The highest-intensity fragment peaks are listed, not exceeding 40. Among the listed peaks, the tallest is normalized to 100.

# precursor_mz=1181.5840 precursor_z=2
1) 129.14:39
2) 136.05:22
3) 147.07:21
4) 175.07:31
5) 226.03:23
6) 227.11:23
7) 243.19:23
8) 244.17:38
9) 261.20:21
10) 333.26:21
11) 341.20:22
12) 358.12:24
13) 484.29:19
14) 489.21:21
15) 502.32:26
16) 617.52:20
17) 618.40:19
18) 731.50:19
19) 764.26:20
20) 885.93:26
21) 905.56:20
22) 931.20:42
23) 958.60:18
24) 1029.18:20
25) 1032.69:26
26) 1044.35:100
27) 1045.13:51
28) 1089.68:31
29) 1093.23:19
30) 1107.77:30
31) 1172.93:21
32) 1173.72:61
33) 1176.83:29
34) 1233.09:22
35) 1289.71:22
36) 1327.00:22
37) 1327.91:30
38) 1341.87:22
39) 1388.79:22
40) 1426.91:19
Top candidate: LLGSMPENAQIDDDVFDKINK - 90%
Modifications: none
Chemical formula: C102H164N26O36S
Precursor mass error: +0.5 ppm
Share of listed intensity explained: 24%
Bonds covered: 5 of 20
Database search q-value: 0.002
Protein's organism: Homo sapiens
Order taken from the database: L1-M5, P6-V15, D17-I19
Explained peaks: y1-H2O at 129.14; y1 at 147.07; y2-H2O at 243.19; y2-NH3 at 244.17; y2 at 261.20; b5-H2O or y4-H2O at 484.29; y4 or b5 at 502.32; y5 at 617.52; y6 at 764.26; y16++ at 931.20

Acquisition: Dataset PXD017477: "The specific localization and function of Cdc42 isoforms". The biological material was derived from Homo sapiens. Recorded for this sample: strain: HEK; material: cell lysate; extract: GFP-Trap immunoprecipitation, on-bead trypsin/LysC digest; time: 2 days after transfection. The digest was prepared with trypsin. Data were collected with HCD fragmentation on Orbitrap Fusion. The fragment scans are low resolution (about ±0.5 m/z).